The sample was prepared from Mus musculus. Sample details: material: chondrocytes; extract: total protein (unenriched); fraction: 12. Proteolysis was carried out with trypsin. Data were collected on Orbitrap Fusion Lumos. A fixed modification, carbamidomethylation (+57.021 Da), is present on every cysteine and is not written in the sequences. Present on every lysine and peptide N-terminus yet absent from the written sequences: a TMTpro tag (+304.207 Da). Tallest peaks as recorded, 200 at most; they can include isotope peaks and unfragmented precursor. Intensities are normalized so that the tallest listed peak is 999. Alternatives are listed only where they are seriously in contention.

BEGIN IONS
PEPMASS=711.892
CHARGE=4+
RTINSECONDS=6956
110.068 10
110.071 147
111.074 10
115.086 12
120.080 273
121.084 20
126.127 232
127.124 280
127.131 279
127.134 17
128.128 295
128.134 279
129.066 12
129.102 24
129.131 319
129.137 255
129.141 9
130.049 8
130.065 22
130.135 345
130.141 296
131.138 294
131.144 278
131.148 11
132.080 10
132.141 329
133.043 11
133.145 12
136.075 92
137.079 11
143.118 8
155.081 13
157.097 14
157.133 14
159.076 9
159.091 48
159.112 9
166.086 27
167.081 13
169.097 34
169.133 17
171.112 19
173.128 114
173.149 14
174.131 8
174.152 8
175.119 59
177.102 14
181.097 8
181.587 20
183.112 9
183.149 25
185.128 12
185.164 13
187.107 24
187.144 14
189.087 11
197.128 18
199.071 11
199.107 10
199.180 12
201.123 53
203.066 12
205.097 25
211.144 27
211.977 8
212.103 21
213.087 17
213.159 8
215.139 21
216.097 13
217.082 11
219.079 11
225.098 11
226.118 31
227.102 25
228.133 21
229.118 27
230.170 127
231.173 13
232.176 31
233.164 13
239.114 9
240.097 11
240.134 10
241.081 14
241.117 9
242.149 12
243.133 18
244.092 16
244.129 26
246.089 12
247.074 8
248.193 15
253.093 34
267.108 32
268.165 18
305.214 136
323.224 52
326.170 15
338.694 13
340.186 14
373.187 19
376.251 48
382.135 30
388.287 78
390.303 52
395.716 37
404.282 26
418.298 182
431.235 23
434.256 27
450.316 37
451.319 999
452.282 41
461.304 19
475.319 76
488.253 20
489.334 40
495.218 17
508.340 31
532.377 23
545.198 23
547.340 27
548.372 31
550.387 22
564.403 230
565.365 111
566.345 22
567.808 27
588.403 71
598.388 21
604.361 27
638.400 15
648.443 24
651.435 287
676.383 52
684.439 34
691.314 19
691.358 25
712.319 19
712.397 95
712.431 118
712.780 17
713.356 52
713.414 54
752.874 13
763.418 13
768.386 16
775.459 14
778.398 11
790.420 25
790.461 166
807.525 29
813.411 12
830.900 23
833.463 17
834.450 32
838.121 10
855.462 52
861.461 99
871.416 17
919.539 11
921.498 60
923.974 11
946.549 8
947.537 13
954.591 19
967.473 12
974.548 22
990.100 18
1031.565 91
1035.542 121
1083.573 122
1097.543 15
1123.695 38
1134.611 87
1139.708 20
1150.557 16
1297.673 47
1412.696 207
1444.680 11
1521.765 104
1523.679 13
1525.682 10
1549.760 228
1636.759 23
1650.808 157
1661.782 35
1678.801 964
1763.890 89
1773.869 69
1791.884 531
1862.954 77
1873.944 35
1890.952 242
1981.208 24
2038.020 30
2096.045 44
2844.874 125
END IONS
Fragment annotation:
* 451.319 = y1
* 564.403 = y2
* 651.435 = y3
* 807.525 = y5
* 954.591 = y6
* 418.298 = b1
* 475.319 = b2
* 588.403 = b3
* 790.461 = b5
* 921.498 = b6
* 1035.542 = b7
* 1134.611 = b8
* 1297.673 = b9
* 1412.696 = b10
* 1549.760 = b11
* 1678.801 = b12
* 1791.884 = b13
* 1890.952 = b14
* 2038.020 = b15
* 1661.782 = b12-NH3
* 830.900 = b12-H2O²⁺
* 1773.869 = b13-H2O
* 390.303 = a1
* 1521.765 = a11
* 1650.808 = a12
* 1763.890 = a13
* 1862.954 = a14
* 129.102 = int(GV-CO)
* 143.118 = int(GL-CO)
* 157.097 = int(GV)
* 159.112 = int(VS-CO)
* 169.097 = int(VS-H2O)
* 171.112 = int(GL)
* 173.128 = int(LS-CO)
* 177.102 = int(FG-CO)
* 183.112 = int(LS-H2O)
* 185.164 = int(LV-CO)
* 187.107 = int(VS)
* 201.123 = int(LS)
* 203.066 = int(SD)
* 205.097 = int(FG)
* 213.159 = int(LV)
* 215.139 = int(EL-CO)
* 219.079 = int(DM-CO)
* 225.098 = int(DH-CO)
* 226.118 = int(GVS-H2O)
* 239.114 = int(HE-CO)
* 243.133 = int(EL)
* 244.129 = int(GVS)
* 246.089 = int(MN)
* 247.074 = int(DM)
* 253.093 = int(DH)
* 267.108 = int(HE)
* 382.135 = int(DHE)
* 495.218 = int(DHEL)
* 545.198 = int(YDHE)
* 110.071 = imm. H
* 120.080 = imm. F
* 136.075 = imm. Y
* 305.214 = cleaved tag
* 126.127 = reporter ion
* 127.124 = reporter ion
* 127.131 = reporter ion
* 127.134 = reporter ion
* 128.128 = reporter ion
* 128.134 = reporter ion
* 129.131 = reporter ion
* 129.137 = reporter ion
* 129.141 = reporter ion
* 130.135 = reporter ion
* 130.141 = reporter ion
* 131.138 = reporter ion
* 131.144 = reporter ion
* 131.148 = reporter ion
* 132.141 = reporter ion
* 133.145 = reporter ion
* 111.074 = imm. H+i
* 121.084 = imm. F+i
* 137.079 = imm. Y+i
* 174.131 = int(LS-CO)+i
Ranked matches:
1. LGLSDMNVYDHELVFGVSLK (firm, 99%)
Mods: only the fixed ones
Elemental formula: C117[13C]14H208N26[15N]4O37S
Calculated monoisotopic mass: 2843.5388 Da
Share of listed intensity explained: 75%
Bonds covered: 17 of 19
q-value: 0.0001